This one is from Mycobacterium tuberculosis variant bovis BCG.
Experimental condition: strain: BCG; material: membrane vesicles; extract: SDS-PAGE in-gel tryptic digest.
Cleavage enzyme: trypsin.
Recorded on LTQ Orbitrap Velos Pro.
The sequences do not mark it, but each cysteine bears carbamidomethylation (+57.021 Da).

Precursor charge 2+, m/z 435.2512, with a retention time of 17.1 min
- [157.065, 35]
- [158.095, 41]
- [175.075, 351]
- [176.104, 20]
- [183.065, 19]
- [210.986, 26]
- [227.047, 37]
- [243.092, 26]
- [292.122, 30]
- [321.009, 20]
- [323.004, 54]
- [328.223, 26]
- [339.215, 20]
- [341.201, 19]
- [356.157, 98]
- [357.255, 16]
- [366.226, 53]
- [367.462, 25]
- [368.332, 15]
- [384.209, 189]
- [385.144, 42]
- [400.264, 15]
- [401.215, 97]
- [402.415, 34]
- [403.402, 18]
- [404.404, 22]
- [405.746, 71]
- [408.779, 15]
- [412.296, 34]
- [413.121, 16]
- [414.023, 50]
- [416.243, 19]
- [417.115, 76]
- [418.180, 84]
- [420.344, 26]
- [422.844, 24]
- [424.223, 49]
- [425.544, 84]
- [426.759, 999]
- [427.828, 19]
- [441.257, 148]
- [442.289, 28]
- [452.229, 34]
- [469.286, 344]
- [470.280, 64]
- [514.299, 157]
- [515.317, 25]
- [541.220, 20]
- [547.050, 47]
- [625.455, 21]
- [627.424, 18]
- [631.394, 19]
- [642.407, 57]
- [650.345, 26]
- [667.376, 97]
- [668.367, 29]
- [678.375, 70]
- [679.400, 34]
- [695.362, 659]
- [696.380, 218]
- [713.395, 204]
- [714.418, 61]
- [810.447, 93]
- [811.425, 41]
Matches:
1. RAQIPER (99%)
Modifications: none | Bond coverage: 3 of 6 | Specificity: one end was not made by the enzyme
Peak identities:
ion	m/z
y1-NH3	158.095
y3	401.215
b4	469.286
y4	514.299
y6	713.395